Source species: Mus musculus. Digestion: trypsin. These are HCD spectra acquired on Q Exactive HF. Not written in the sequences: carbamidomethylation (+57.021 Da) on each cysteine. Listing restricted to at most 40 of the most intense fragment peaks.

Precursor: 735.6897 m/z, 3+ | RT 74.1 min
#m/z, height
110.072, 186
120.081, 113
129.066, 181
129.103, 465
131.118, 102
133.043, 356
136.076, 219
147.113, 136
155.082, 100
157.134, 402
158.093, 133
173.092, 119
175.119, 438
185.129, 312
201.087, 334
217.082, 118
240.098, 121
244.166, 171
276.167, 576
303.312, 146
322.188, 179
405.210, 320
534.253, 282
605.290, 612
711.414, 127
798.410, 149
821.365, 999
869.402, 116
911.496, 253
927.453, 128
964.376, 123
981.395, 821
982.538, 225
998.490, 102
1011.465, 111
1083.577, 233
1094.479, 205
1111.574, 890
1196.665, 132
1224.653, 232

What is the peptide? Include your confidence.
LAEQLRAEAELCSEAEETR
Confidence: 0.99

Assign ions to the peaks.
133.043 immonium C(cam)
157.134 a2
158.093 y1-NH3
173.092 int. AE-CO
175.119 y1
185.129 b2
201.087 int. AE
217.082 int. SE
276.167 y2
405.210 y3
534.253 y4
605.290 y5
711.414 b6
821.365 y7
911.496 b8
964.376 y8-NH3
981.395 y8
982.538 b9
1083.577 a10
1094.479 y9
1111.574 b10
1196.665 a11
1224.653 b11

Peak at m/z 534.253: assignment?
m/z 534.253 is labelled y4, which refers to the last 4 residues (EETR), charge 1+.

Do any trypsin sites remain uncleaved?
The chain stayed uncut after R6, which makes 1.